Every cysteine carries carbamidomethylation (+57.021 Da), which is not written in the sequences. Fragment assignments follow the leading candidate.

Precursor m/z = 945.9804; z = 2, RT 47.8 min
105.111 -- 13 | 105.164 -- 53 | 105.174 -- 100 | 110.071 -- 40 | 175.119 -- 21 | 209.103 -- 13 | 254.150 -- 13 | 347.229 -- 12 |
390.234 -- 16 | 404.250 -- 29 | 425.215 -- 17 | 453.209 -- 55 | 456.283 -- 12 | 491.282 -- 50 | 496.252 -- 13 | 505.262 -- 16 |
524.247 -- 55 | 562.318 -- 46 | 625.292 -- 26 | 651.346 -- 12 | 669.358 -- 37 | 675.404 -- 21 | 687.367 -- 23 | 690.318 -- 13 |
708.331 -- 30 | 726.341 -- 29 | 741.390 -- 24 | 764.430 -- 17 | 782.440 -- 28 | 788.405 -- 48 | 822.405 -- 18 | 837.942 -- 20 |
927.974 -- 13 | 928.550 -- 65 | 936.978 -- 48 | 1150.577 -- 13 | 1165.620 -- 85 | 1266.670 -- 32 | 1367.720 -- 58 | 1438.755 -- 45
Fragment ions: 110.071 [H immonium] | 209.103 [int HA] | 390.234 [y(4)] | 425.215 [a(4)] | 453.209 [b(4)] | 496.252 [a(5)] | 505.262 [y(5)] | 524.247 [b(5)] | 625.292 [b(6)] | 708.331 [b(7)-H2O] | 726.341 [b(7)] | 741.390 [y(7)] | 788.405 [y(15)^2] | 822.405 [b(16)^2] | 837.942 [y(16)^2] | 936.978 [parent-H2O^2] | 1150.577 [b(11)] | 1165.620 [y(11)] | 1266.670 [y(12)] | 1367.720 [y(13)] | 1438.755 [y(14)]
Peptide call: SEVHATTPVLDHVN[+0.9840]AATK
P(correct): 99%
Lower-ranked matches: none
Mods: deamidation on N14; Molecular formula: C81H131N23O29; Precursor mass error: -1.1 ppm; Matched intensity: 55%; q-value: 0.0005; Stretches of unproven order: S1-E2, P8-D11, H12-V13, T17-K18

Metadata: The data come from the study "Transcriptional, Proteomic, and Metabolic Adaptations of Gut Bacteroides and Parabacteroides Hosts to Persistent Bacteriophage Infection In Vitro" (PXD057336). Enzyme used for proteolysis: trypsin. Acquired on Orbitrap Exploris 480 with HCD.